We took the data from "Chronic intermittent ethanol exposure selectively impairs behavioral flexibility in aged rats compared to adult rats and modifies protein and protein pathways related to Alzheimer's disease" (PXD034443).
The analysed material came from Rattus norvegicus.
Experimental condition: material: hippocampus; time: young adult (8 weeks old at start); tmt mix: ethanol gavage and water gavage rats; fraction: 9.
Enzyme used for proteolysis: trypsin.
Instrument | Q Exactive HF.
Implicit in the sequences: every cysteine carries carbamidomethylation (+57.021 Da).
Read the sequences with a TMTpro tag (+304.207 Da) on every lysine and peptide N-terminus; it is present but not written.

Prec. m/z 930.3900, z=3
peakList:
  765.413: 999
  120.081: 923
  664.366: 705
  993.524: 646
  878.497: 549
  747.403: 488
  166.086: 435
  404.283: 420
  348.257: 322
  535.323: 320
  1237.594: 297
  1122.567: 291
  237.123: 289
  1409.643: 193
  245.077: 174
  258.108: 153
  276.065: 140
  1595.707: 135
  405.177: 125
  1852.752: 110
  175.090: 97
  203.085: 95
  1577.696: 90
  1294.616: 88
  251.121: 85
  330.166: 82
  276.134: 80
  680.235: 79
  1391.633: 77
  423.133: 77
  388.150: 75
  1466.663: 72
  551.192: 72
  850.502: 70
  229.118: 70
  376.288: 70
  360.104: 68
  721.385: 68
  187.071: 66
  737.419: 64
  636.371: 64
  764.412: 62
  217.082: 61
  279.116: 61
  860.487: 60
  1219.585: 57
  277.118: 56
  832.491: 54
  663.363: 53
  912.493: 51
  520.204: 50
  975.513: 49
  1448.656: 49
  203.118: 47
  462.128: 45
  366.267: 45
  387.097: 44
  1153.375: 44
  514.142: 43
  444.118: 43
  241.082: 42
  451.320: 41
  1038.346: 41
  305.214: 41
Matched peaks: 120.081 = imm F | 166.086 = y1 | 175.090 = MA-CO internal | 187.071 = GE internal | 203.085 = MA internal | 217.082 = DE-CO internal | 229.118 = LD internal | 237.123 = y2 | 245.077 = DE internal | 251.121 = FM-CO internal | 258.108 = QE internal | 276.065 = CD internal | 276.134 = FQ internal | 277.118 = EF internal | 279.116 = FM internal | 305.214 = cleaved tag | 330.166 = TLD internal | 360.104 = DED internal | 376.288 = a1 | 404.283 = b1 | 405.177 = FQE internal | 423.133 = CDF internal | 462.128 = DGEC internal | 520.204 = DFQE internal | 535.323 = b2 | 551.192 = CDFQ internal | 636.371 = a3 | 664.366 = b3 | 737.419 = a4 | 747.403 = b4-H2O | 765.413 = b4 | 850.502 = a5 | 860.487 = b5-H2O | 878.497 = b5 | 975.513 = b6-H2O | 993.524 = b6 | 1122.567 = b7 | 1219.585 = b8-H2O | 1237.594 = b8 | 1294.616 = b9 | 1391.633 = b10-H2O | 1409.643 = b10 | 1448.656 = b11-H2O | 1466.663 = b11 | 1577.696 = b12-H2O | 1595.707 = b12 | 1852.752 = b14-H2O
Leading candidate: VMETLDEDGDGECDFQEFMAF (confidence 0.99)
Chemical formula: C113[13C]7H174N24[15N]2O44S3
Calculated monoisotopic mass: 2788.1515 Da
Precursor error: -1.2 ppm
Explained intensity: 89%
Backbone bonds with an ion: 14 of 20
Measured neutral mass: 2788.148 Da
Cleavage: one end was not made by the enzyme
Order not fixed by the main ion series: C13-M19